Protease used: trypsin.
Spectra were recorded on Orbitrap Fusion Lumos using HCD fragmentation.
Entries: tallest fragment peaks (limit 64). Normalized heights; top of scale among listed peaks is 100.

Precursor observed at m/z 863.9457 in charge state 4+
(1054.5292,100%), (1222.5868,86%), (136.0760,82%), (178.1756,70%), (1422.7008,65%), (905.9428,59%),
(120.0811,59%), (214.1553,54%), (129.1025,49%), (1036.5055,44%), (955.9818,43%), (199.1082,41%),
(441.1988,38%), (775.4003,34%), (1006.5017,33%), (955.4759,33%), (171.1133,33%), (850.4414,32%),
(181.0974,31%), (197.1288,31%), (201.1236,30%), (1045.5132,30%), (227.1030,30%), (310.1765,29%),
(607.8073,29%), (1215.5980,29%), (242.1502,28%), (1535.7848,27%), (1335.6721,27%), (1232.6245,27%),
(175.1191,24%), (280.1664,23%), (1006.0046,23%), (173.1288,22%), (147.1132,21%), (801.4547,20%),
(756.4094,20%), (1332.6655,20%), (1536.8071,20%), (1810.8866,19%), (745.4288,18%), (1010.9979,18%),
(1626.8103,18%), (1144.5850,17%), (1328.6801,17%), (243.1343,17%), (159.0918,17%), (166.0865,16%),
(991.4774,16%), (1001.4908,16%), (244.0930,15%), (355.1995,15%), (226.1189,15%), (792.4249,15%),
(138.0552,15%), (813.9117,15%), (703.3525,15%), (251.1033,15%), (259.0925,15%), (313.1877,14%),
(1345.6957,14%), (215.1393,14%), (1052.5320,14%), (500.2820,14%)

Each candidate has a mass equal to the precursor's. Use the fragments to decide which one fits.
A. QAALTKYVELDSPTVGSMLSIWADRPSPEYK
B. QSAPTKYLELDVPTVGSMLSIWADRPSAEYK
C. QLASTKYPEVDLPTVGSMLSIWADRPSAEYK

Answer: C

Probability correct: 99%
Marked peaks:
y1-H2O 129.1025
imm Y 136.0760
y1 147.1132
imm W 159.0918
internal-PT-CO 171.1133
internal-TV-CO 173.1288
internal-PT-H2O 181.0974
internal-PT 199.1082
internal-TV 201.1236
a2 214.1553
internal-PE 227.1030
b2 242.1502
y2 310.1765
b3 313.1877
internal-PTVG 355.1995
internal-PEVD 441.1988
b11-H2O++ 607.8073
y19+++ 703.3525
b7-NH3 775.4003
b7 792.4249
y7 850.4414
y16++ 905.9428
y17++ 955.4759
y17++ 13C 955.9818
b9-NH3 1001.4908
y18++ 1006.0046
y18++ 13C 1006.5017
y9 1036.5055
y19++ 1054.5292
b11-NH3 1215.5980
y10 1222.5868
b11 1232.6245
b12-NH3 1328.6801
y11 1335.6721
b12 1345.6957
y12 1422.7008
y13 1535.7848
y16 1810.8866